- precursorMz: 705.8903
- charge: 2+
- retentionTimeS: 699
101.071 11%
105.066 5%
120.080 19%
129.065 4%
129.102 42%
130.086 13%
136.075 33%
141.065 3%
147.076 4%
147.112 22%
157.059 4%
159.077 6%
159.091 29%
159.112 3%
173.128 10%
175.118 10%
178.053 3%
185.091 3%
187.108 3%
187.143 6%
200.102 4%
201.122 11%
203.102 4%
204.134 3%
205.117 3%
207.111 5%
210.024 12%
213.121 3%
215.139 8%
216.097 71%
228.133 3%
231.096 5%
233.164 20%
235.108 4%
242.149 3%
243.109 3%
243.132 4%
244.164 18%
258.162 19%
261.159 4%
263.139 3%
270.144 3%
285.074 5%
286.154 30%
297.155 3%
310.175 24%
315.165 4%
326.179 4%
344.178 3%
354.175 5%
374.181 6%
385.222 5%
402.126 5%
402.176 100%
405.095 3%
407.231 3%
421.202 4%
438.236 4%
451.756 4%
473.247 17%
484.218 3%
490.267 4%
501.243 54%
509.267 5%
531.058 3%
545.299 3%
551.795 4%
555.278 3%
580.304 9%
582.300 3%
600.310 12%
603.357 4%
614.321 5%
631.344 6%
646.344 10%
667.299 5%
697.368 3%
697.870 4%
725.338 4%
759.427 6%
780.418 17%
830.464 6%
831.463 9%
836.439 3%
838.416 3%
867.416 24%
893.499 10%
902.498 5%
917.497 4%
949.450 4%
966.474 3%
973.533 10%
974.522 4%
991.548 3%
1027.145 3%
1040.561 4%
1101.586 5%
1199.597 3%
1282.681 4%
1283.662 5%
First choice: KGANFITVAAQYK
Posterior probability: 0.99
Other candidates: n/a
Modified residues: none | Elemental formula: C65H103N17O18 | Calculated mass: 1409.7667 Da | Share of listed intensity explained: 36% | Bond coverage: 9 of 12 | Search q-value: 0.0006 | Protein's organism: Dictyostelium discoideum | Precursor neutral mass: 1409.766 Da | Stretches of unproven order: G2-N4, T7-V8
Peak identities:
mz,ion
101.071,Imm-Q
120.080,Imm-F
129.102,y1-H2O
130.086,y1-NH3
136.075,Imm-Y
147.112,y1
242.149,int(VAA)
243.109,int(GAN)
310.175,y2
354.175,b4-NH3
407.231,b8-H2O++
421.202,y3-NH3
438.236,y3
451.756,b9++
501.243,b5-NH3
509.267,y4
580.304,y5
603.357,a6
614.321,b6-NH3
631.344,b6
697.368,prec-NH3++
697.870,prec-NH3++ iso1
780.418,y7
831.463,b8
893.499,y8
902.498,b9
973.533,b10
1040.561,y9
1101.586,b11
1282.681,y12

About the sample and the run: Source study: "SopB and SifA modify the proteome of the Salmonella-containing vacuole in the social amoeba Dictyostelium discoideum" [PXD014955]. The study covers Dictyostelium discoideum and Salmonella enterica subsp. enterica serovar Typhimurium str. 14028S. The sample: fraction: gel slice 2. The digesting enzyme was trypsin. MS2 spectra: HCD, acquired on Q Exactive.